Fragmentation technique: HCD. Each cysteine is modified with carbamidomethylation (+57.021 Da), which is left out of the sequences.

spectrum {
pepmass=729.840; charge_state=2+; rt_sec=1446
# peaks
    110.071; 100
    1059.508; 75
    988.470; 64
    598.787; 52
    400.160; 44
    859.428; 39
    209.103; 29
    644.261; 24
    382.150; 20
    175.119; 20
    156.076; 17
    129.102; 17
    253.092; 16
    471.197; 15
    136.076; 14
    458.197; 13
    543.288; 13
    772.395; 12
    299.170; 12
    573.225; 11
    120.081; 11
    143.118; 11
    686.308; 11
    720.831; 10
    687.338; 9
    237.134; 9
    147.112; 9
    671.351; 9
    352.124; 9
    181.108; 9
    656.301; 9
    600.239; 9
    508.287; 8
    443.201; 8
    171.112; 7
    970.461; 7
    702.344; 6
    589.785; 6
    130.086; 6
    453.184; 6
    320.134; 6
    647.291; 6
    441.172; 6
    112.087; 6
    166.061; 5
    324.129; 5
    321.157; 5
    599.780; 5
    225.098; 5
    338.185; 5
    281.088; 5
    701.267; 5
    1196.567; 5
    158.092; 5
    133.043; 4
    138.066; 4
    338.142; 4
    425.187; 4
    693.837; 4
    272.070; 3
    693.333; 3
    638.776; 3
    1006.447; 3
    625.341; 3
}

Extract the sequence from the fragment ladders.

At charge 2+, a precursor m/z of 729.840 gives a neutral mass of 1457.665 Da.

With water plus a proton (19.018) as the starting point, the y ladder from the C-terminus reads:
y1 175.119: +156.101 = R
y2 338.185: +163.066 = Y
y4 508.287: +170.102 = a gap that fits A + V, or G + L/I (order open)
y5 671.351: +163.064 = Y
y6 772.395: +101.044 = T
y7 859.428: +87.033 = S
y8 988.470: +129.042 = E
y9 1059.508: +71.038 = A
y10 1196.567: +137.059 = H
Going from the last y ion to the whole peptide (MH+): 262.11 = a gap that fits D + F (order open)

b series, N-terminal end first, starting from the mass of a proton (1.007):
b(n) 400.160: +399.153 = a gap (residues unknown)
b(n) 471.197: +71.037 = A
b(n) 600.239: +129.042 = E

Combined: [262.11]HAESTY[170.102]YR. These steps give only the mass of each gap.

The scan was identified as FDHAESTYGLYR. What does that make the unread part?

262.11 = FD (calculated 262.095)
170.102 = GL (calculated 170.106)
Its calculated mass is 1457.658 Da, and the precursor gives 1457.665.

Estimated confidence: 99%
Matched peaks:
- imm H, 110.071
- imm R-NH3, 112.087
- imm F, 120.081
- imm Y, 136.076
- int. GL-CO, 143.118
- y1-NH3, 158.092
- int. GL, 171.112
- y1, 175.119
- int. HA-CO, 181.108
- int. HA, 209.103
- int. DH-CO, 225.098
- int. DH, 253.092
- int. HAE-H2O, 320.134
- y2-NH3, 321.157
- int. DHA, 324.129
- int. HAE, 338.142
- y2, 338.185
- b3-H2O, 382.150
- b3, 400.160
- a4, 443.201
- b4-H2O, 453.184
- b4, 471.197
- y4, 508.287
- y10-H2O 2+, 589.785
- y10 2+, 598.787
- b5, 600.239
- y11-H2O 2+, 647.291
- y11 2+, 656.301
- y5, 671.351
- prec-H2O 2+, 720.831
- y6, 772.395
- y7, 859.428
- y8-H2O, 970.461
- y8, 988.470
- y9, 1059.508
- y10, 1196.567